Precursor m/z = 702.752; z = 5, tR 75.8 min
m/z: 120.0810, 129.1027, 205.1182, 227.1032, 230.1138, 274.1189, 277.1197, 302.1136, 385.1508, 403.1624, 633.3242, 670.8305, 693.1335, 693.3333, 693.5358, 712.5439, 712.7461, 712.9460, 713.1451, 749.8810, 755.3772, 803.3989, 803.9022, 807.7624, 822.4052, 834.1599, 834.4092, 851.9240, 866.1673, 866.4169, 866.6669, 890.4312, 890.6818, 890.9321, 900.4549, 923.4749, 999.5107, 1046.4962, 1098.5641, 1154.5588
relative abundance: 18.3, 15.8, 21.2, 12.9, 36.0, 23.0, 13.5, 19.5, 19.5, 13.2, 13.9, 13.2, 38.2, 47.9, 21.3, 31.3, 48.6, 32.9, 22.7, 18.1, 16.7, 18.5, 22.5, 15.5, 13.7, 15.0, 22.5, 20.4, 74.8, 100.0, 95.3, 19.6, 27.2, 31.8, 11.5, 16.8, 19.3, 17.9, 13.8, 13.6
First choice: DWTLPEEAFPLRSAPPPPPAPHHASPHHQRH, probable
PTMs: none
Elemental formula: C160H229N49O42
Theoretical neutral mass: 3508.7290 Da
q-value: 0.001
Protein match: GATOR2 complex protein WDR24 (LOC113502209, A0A7E5WFI7)
Neutral mass: 3508.724 Da
Stretches of unproven order: D1-W2, L4-E6, E7-F9, P10-P15, P18-A20, P21-H31
Marked peaks: imm(F) 120.0810; a2 274.1189; b2 302.1136; b3-H2O 385.1508; b3 403.1624; y11++ 670.8305; y14++ 803.3989; y14++ isotope 803.9022; y22+++ 807.7624; y15++ 851.9240; y16++ 900.4549; y25+++ 923.4749

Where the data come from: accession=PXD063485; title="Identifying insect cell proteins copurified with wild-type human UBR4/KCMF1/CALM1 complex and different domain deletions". Sample: Trichoplusia ni. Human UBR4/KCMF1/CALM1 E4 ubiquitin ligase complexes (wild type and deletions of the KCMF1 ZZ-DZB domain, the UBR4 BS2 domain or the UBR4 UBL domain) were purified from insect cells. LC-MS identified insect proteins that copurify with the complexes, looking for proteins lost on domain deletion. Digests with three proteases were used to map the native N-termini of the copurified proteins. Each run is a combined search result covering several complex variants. Recorded for this sample: strain: High Five cells; material: purified recombinant human UBR4/KCMF1/CALM1 complex with copurified insect proteins; extract: HisTrap affinity and size-exclusion purification. The proteins had been digested by Asp-N. The mass spectrometer used was Orbitrap Exploris 480, with HCD as the fragmentation method.